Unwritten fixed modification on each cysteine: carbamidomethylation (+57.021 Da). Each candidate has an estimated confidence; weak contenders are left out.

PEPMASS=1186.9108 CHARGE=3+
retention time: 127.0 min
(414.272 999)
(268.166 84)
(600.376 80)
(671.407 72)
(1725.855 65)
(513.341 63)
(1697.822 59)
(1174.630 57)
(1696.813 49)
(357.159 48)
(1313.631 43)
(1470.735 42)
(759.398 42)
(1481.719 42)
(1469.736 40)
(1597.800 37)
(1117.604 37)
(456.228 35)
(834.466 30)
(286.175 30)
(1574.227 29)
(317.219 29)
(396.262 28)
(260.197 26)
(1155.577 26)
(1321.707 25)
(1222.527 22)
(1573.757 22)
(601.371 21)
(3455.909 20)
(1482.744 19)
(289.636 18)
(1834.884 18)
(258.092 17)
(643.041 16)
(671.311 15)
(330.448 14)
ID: CPVVFRGPNGASAGVGAQHSQCFGPWYASVPGLK, secure
Modifications: only the fixed ones; Monoisotopic mass: 3557.7085 Da; Precursor mass error: +0.6 ppm; Matched intensity: 90%; Bond coverage: 21 of 33; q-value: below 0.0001; Precursor neutral mass: 3557.711 Da; Residues whose order the peaks leave open: C1-P2, F5-R6, G7-A11, S12-A13, G14-V15, G16-A17, S20-Q21, P25-W26, L33-K34
Peaks accounted for: [(260.197, "y2"), (317.219, "y3"), (414.272, "y4"), (513.341, "y5"), (600.376, "y6"), (671.407, "y7"), (834.466, "y8"), (1117.604, "y10"), (1174.630, "y11"), (1321.707, "y12"), (1481.719, "y13"), (1696.813, "y15"), (258.092, "b2"), (357.159, "b3"), (456.228, "b4"), (759.398, "b6"), (1155.577, "b11"), (1313.631, "b13"), (1469.736, "b15"), (1597.800, "b17"), (1725.855, "b18"), (396.262, "y4-H2O"), (1697.822, "b33-H2O++"), (268.166, "PGL internal"), (1470.735, "b15 iso1")]

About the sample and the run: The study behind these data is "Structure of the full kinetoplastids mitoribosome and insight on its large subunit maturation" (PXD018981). Species in the dataset: Leishmania tarentolae and Trypanosoma cruzi cruzi. Peptides were generated by digestion with trypsin. For these measurements the instrument was Q Exactive.